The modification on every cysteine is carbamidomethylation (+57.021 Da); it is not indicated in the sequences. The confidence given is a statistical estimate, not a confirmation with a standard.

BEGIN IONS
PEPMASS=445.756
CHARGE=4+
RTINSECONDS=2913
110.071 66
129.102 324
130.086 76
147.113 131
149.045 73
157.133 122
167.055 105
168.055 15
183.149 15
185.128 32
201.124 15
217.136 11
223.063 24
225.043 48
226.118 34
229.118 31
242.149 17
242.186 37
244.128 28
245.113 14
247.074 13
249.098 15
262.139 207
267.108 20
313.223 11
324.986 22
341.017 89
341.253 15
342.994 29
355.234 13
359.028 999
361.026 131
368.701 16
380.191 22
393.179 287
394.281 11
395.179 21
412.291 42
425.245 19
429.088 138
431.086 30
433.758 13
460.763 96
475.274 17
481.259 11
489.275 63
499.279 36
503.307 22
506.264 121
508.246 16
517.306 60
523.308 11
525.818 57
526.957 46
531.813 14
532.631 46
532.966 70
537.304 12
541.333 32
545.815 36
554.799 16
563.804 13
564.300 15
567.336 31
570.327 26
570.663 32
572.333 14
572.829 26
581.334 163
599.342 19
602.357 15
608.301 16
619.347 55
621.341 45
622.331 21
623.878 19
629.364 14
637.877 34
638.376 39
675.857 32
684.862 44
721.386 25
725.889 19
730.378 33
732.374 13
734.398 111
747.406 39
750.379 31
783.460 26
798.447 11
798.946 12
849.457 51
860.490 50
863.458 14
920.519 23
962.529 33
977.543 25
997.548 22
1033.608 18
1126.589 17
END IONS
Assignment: ALKVEIEHLQLLMDK (confidence 0.99)
Mods: none
Molecular formula: C80H138N20O23S
Calculated monoisotopic mass: 1778.9964 Da
Share of listed intensity explained: 53%
Bond coverage: 14 of 14
Protein: Kinesin-like protein KIF6 (KIF6, Q6ZMV9)
Position in protein: 659-673
Protein's organism: Homo sapiens
Neutral mass: 1778.995 Da
Order not shown by the fragments: none
Labelled peaks:
  110.071 H immonium
  129.102 y1-H2O
  130.086 y1-NH3
  147.113 y1
  157.133 a2
  185.128 b2
  201.124 int VE-CO
  229.118 int VE
  242.149 int LQ
  242.186 int LK
  244.128 y2-H2O
  245.113 y2-NH3
  247.074 int MD
  249.098 int EH-H2O
  262.139 y2
  267.108 int EH
  313.223 b3
  341.253 int LKV
  355.234 int LQL
  380.191 int IEH
  393.179 y3
  394.281 b4-H2O
  412.291 b4
  460.763 b8 2+
  499.279 y8 2+
  506.264 y4
  517.306 b9 2+
  532.631 y13 3+
  532.966 y13 3+ 13C
  541.333 b5
  554.799 y9-H2O 2+
  563.804 y9 2+
  564.300 y9 2+ 13C
  570.327 y14 3+
  570.663 y14 3+ 13C
  572.333 b10-H2O 2+
  581.334 b10 2+
  619.347 y5
  629.364 b11-NH3 2+
  637.877 b11 2+
  638.376 b11 2+ 13C
  675.857 y11-H2O 2+
  684.862 y11 2+
  725.889 y12-NH3 2+
  730.378 y6-NH3
  734.398 y12 2+
  747.406 y6
  783.460 b7
  798.447 y13 2+
  798.946 y13 2+ 13C
  860.490 y7
  920.519 b8
  997.548 y8
  1033.608 b9
  1126.589 y9

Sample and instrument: Sample: Homo sapiens. For digestion, trypsin was used. Fragmentation = HCD.